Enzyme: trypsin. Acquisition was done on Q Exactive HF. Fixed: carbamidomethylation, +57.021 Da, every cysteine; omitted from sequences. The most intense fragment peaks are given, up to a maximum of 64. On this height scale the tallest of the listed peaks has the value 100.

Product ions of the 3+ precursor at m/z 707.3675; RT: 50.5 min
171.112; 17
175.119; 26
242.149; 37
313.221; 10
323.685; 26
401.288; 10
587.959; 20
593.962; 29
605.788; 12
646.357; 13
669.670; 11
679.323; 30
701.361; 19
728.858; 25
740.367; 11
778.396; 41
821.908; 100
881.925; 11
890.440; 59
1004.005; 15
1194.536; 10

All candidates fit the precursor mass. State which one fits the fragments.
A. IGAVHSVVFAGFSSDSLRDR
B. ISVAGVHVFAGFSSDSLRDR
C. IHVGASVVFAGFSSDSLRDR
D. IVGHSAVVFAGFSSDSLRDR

Answer A: IGAVHSVVFAGFSSDSLRDR. Count of matched b and y ions: 12 for A, 7 for B, 9 for C and 8 for D.

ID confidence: 0.99
Fragment ions:
171.11: b2
175.12: y1
242.15: b3
323.69: y5++
605.79: y11++
646.36: y5
669.67: y19+++
679.32: y12++
701.36: prec-H2O+++
728.86: y13++
778.40: y14++
821.91: y15++
881.93: y16-NH3++
890.44: y16++
1004.01: y19++